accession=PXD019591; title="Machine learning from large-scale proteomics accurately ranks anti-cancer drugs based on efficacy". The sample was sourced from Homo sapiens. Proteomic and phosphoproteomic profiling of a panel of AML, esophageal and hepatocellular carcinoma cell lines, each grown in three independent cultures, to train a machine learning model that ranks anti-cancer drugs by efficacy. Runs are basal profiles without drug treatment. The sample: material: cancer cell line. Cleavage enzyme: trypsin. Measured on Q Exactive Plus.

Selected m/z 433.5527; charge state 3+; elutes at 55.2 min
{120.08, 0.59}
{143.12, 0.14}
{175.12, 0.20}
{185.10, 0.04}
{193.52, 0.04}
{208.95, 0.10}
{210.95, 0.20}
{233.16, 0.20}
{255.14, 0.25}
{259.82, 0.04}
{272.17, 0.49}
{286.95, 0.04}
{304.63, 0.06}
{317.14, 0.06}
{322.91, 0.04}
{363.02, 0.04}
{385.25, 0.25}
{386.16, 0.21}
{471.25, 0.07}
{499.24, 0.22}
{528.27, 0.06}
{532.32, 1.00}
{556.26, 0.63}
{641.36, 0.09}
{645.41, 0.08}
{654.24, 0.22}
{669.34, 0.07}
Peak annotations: {"120.08": "immonium F", "175.12": "y1", "255.14": "y2-NH3", "272.17": "y2", "317.14": "b2", "385.25": "y3", "386.16": "b3-H3PO4", "499.24": "b4-H3PO4", "532.32": "y4", "556.26": "b5-H3PO4", "645.41": "y5", "654.24": "b5", "669.34": "b6-H3PO4"}
Peptide candidates: {"RC[Carbamidomethyl]S[Phospho]LGIFLPR": "99%"}
Elemental formula: C54H92N17O16PS | Calculated monoisotopic mass: 1297.6366 Da | Error: -0.3 ppm | Explained intensity: 79% | Taxon: Homo sapiens | Precursor neutral mass: 1297.636 Da | Residues whose order the peaks leave open: R1-C2, S3-G5